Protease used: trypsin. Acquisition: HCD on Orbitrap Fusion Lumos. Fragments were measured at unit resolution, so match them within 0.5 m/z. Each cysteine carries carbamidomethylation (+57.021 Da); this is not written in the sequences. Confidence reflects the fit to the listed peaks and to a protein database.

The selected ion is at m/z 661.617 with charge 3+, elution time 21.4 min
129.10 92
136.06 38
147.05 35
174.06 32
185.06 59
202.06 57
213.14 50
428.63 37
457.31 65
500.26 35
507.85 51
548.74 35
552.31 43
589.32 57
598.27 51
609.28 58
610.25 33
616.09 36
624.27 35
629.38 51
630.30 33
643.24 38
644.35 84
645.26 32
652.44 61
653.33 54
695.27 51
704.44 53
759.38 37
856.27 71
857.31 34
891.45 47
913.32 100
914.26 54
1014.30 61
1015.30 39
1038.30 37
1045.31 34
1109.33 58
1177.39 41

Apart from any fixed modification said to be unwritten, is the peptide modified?
No, none to report.

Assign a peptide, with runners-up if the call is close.
1. NSGSTETEYTGPSGDHTSR (prob. 0.99)

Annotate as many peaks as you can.
136.06 [Y immonium]; 174.06 [a2]; 202.06 [b2]; 428.63 [y8 2+]; 457.31 [y9 2+]; 500.26 [y4]; 507.85 [y10 2+]; 589.32 [y11 2+]; 704.44 [y13 2+]; 759.38 [y7]; 856.27 [y8]; 857.31 [y8 isotope]; 891.45 [y17 2+]; 913.32 [y9]; 914.26 [y9 isotope]; 1014.30 [y10]; 1015.30 [y10 isotope]; 1177.39 [y11]

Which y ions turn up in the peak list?
y4, y7, y8, y9, y10, y11, y13 and y17.

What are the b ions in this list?
b2.

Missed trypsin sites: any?
No missed sites.

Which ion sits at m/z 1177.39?
The peak at m/z 1177.39 is assigned to y11, which represents the last 11 residues (YTGPSGDHTSR), charge 1+.